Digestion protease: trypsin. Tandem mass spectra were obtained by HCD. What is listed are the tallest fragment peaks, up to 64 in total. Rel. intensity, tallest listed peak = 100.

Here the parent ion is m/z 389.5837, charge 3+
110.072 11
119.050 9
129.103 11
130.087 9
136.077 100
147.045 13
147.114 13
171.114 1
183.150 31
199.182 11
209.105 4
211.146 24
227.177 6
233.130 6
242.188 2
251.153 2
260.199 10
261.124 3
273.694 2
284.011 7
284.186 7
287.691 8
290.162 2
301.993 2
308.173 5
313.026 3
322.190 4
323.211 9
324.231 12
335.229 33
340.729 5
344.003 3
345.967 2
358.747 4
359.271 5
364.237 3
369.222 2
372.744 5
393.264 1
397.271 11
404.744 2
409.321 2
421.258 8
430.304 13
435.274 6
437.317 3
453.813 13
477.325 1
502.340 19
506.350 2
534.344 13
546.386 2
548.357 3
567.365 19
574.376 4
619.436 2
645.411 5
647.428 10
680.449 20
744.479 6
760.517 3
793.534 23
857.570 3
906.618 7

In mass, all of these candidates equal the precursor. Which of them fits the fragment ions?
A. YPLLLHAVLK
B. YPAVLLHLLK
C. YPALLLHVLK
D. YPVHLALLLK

Candidate A: YPLLLHAVLK.

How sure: almost certain
Peak labels: y1 at 147.114, y2 at 260.199, y3 at 359.271, y4 at 430.304, y5 at 567.365, y5²⁺ at 284.186, y6 at 680.449, y6²⁺ at 340.729, y7 at 793.534, y7²⁺ at 397.271, y8 at 906.618, y8²⁺ at 453.813, y9²⁺ at 502.340, y9³⁺ at 335.229, b2 at 261.124, b6²⁺ at 369.222, b7²⁺ at 404.744, y1-H2O at 129.103, y1-NH3 at 130.087, y2-H2O at 242.188, a2 at 233.130, internal-AV at 171.114, internal-PL-CO at 183.150, internal-LL-CO at 199.182, internal-HA at 209.105, internal-PL at 211.146, internal-LL at 227.177, internal-LH at 251.153, internal-HAV at 308.173, internal-LHA at 322.190, internal-PLL at 324.231, internal-LLH at 364.237, internal-LHAV at 421.258, internal-LLHA at 435.274, internal-PLLL at 437.317, internal-LLLH at 477.325, internal-PLLLH at 574.376, internal-PLLLHA at 645.411, imm H at 110.072, imm Y at 136.077